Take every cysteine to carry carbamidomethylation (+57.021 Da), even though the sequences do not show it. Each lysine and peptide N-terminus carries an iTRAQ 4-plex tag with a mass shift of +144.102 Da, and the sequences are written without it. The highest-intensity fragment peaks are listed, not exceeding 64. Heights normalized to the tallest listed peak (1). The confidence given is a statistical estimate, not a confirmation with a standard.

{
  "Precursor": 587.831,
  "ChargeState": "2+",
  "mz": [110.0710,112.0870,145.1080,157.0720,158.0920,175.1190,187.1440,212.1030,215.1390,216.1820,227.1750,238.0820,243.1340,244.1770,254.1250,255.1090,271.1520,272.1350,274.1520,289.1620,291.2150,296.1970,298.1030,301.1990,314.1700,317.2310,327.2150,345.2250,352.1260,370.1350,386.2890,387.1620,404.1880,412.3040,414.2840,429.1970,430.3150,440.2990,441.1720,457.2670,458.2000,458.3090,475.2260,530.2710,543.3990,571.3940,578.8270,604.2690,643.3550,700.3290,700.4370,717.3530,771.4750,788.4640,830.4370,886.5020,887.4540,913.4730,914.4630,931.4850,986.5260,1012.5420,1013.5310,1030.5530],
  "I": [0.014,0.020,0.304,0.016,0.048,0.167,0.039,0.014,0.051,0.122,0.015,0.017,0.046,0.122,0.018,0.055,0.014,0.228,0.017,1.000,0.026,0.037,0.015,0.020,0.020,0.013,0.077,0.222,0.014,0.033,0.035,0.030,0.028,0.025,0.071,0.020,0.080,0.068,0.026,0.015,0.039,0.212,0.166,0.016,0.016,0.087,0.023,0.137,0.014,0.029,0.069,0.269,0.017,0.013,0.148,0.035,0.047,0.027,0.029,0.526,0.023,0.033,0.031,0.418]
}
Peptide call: VTILEADNR
Confidence: confident, 99%
Modifications: only the fixed ones; Elemental formula: C47[13C]3H87N14[15N]O17; Cleavages seen: 8 of 8; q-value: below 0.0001; Source protein: L-amino-acid oxidase (Il4i1, O09046); Species: Mus musculus; Neutral mass: 1173.647 Da
Annotation: [(112.0870, "imm(R-NH3)"), (145.1080, "intact tag"), (158.0920, "y1-NH3"), (175.1190, "y1"), (187.1440, "int TI-CO"), (215.1390, "int TI"), (216.1820, "a1"), (227.1750, "int IL"), (243.1340, "int LE"), (244.1770, "b1"), (271.1520, "y2-H2O"), (272.1350, "y2-NH3"), (289.1620, "y2"), (314.1700, "int LEA"), (317.2310, "a2"), (327.2150, "b2-H2O"), (345.2250, "b2"), (387.1620, "y3-NH3"), (404.1880, "y3"), (429.1970, "int LEAD"), (430.3150, "a3"), (440.2990, "b3-H2O"), (457.2670, "int TILE"), (458.2000, "y4-NH3"), (458.3090, "b3"), (475.2260, "y4"), (543.3990, "a4"), (571.3940, "b4"), (578.8270, "p-H2O²⁺"), (604.2690, "y5"), (700.3290, "y6-NH3"), (700.4370, "b5"), (717.3530, "y6"), (771.4750, "b6"), (830.4370, "y7"), (886.5020, "b7"), (913.4730, "y8-H2O"), (914.4630, "y8-NH3"), (931.4850, "y8")]

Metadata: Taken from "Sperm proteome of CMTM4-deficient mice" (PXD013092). Species of origin: Mus musculus. Peptides were generated by digestion with trypsin. The data come from Q Exactive.